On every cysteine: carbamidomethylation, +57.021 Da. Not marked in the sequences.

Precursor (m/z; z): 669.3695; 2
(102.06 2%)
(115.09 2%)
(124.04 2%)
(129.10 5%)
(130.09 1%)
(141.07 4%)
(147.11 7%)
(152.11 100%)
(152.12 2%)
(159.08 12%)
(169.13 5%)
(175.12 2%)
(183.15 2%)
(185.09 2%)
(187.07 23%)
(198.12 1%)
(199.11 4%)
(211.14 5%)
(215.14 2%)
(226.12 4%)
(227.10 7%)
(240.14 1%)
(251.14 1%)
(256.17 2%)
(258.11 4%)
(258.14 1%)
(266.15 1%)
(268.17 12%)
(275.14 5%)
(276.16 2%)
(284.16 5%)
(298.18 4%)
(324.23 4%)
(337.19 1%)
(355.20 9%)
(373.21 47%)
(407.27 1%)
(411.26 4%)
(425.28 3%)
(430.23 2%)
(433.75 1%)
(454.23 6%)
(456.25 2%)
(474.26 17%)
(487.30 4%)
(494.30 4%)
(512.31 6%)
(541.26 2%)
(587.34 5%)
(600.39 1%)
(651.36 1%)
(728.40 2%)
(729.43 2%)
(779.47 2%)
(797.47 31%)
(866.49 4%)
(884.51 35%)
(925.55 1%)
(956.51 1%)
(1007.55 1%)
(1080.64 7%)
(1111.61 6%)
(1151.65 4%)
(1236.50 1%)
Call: GEAK[Crotonyl]SPLLTPEK
Assignment confidence: 99%
Modified residues: crotonylation on K4 | Formula: C60H100N14O20 | Monoisotopic mass: 1336.7238 Da | Precursor mass error: +0.5 ppm | Explained intensity: 63% | Backbone bonds with an ion: 9 of 11 | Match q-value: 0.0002 | Source protein: Aconitate hydratase B (acnB, P36683) | Location: 74-85 | Taxon: Escherichia coli | Precursor neutral mass: 1336.724 Da
What each peak is:
102.06: imm(E)
129.10: y1-18
130.09: y1-17
147.11: y1
159.08: a2
183.15: internal PL-28
185.09: internal SP
187.07: b2
199.11: internal TP
211.14: internal PL
215.14: internal LT
227.10: internal PE
256.17: internal K[Crotonyl]S-28
258.11: b3
258.14: y2-18
266.15: internal K[Crotonyl]S-18
268.17: internal AK[Crotonyl]
276.16: y2
284.16: internal K[Crotonyl]S
298.18: internal SPL
324.23: internal PLL
355.20: y3-18
373.21: y3
411.26: internal SPLL
425.28: internal PLLT
433.75: y8-18^2
454.23: b4
456.25: y4-18
474.26: y4
494.30: internal K[Crotonyl]SPL
541.26: b5
587.34: y5
779.47: y7-18
797.47: y7
866.49: y8-18
884.51: y8
1080.64: y9

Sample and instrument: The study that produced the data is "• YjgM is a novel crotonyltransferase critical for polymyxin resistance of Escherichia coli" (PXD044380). organism=Escherichia coli. Experimental condition: material: whole-cell protein; genotype: wild type; extract: crotonyl-lysine peptide enrichment. The protease used was trypsin. The instrument in this experiment was Q Exactive; ions were fragmented by HCD.